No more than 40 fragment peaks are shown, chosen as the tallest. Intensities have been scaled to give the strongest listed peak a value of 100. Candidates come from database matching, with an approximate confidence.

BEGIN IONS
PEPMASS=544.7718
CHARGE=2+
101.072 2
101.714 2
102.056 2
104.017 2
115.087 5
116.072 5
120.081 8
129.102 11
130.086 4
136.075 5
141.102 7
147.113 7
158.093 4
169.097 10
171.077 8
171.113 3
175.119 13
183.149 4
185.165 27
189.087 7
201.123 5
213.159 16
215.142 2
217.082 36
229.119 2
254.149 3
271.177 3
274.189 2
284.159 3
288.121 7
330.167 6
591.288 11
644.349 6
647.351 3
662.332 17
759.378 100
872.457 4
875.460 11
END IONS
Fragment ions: 288.121 is y3+ +PGD, 591.288 is y5+ +FR, 662.332 is y6+ +A, 759.378 is y7+ +P, 872.457 is y8+ +L, 217.082 is b2+ +TD, 330.167 is b3+ +L, 189.087 is a2+, 141.102 is int PA-CO, 169.097 is int PA, 201.123 is int DL-CO, 229.119 is int DL, 120.081 is imm. F
Candidates, best first:
  TDLPAFRPGD (99%)
Calculated monoisotopic mass: 1087.5298 Da
Intensity explained: 59%
Backbone bonds with an ion: 5 of 9
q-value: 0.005
Source protein: Large ribosomal subunit protein bL19 (rplS, O31742)
Location: 15-24
Species: Bacillus subtilis
Measured neutral mass: 1087.529 Da

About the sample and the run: The sample under study is from Bacillus subtilis subsp. subtilis str. 168. Experimental condition: strain: 168. The protease used was trypsin. Recorded on Q Exactive.